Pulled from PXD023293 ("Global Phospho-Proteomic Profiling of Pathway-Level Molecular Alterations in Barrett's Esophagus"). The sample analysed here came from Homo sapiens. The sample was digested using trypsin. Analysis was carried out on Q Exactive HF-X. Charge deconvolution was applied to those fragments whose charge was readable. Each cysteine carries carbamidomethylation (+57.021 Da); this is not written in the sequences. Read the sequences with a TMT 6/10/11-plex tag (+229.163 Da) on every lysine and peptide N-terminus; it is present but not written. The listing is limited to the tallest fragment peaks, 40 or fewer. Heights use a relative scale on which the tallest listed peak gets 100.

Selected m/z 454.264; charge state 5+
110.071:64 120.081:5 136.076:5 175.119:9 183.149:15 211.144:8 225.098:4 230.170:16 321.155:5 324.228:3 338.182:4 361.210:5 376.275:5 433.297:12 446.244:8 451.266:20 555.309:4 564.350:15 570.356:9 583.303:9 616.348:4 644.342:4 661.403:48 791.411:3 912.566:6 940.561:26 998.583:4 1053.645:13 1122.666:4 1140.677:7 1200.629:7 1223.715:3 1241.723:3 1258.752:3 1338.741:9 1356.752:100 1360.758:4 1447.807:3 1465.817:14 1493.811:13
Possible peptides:
1) SEHKLSTDHIPILYR - very high
PTMs: only the fixed ones | Formula: C97[13C]8H169N25[15N]2O28 | Intensity explained: 86% | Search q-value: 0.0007 | Protein: Glutamine--fructose-6-phosphate aminotransferase [isomerizing] 1 (GFPT1, Q06210) | Residues: 213-227 | Residues the ladder does not order: S1-E2
Fragment assignments:
175.119,y1
338.182,y2
451.266,y3
564.350,y4
661.403,y5
446.244,b2
583.303,b3
940.561,b4
1053.645,b5
1140.677,b6
1241.723,b7
1356.752,b8
1493.811,b9
321.155,y2-NH3
1122.666,b6-H2O
1223.715,b7-H2O
1338.741,b8-H2O
555.309,a3
912.566,a4
1465.817,a9
183.149,int IP-CO
211.144,int IP
324.228,int IPI
110.071,Imm-H
136.076,Imm-Y
230.170,cleaved tag